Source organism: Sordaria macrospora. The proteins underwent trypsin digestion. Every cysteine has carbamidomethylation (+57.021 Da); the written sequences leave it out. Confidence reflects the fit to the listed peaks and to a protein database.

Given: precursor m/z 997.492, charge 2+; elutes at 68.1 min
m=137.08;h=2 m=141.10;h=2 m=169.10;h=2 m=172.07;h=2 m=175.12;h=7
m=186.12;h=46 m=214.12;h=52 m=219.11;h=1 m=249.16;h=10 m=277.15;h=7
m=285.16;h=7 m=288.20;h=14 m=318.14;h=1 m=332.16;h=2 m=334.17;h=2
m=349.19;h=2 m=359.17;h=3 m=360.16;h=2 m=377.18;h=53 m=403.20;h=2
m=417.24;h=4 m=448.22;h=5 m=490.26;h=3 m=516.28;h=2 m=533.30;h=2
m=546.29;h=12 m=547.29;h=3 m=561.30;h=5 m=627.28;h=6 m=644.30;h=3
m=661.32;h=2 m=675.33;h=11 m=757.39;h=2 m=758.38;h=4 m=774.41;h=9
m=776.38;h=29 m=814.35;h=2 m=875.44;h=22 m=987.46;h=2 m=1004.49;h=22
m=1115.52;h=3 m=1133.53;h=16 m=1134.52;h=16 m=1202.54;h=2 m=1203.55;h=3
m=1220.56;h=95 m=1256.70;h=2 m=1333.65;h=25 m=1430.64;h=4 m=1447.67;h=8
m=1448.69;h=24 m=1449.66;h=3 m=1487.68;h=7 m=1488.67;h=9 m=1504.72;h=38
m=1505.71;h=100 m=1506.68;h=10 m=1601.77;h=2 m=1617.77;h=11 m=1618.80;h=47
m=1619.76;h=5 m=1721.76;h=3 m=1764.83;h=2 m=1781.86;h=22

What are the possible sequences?
NVYLGNLSEEVTEEELR
Estimated confidence: almost certain, 99%

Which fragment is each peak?
175.12 y1
288.20 y2
417.24 y3
546.29 y4
675.33 y5
776.38 y6
875.44 y7
1004.49 y8
1133.53 y9
1220.56 y10
1333.65 y11
1504.72 y13
214.12 b2
377.18 b3
490.26 b4
547.29 b5
661.32 b6
774.41 b7
1448.69 b13
987.46 y8-NH3
1115.52 y9-H2O
1202.54 y10-H2O
1203.55 y10-NH3
1487.68 y13-NH3
359.17 b3-H2O
360.16 b3-NH3
644.30 b6-NH3
757.39 b7-NH3
186.12 a2
349.19 a3
172.07 int. GN
249.16 int. YL-CO
277.15 int. YL
285.16 int. LGN
334.17 int. YLG
448.22 int. YLGN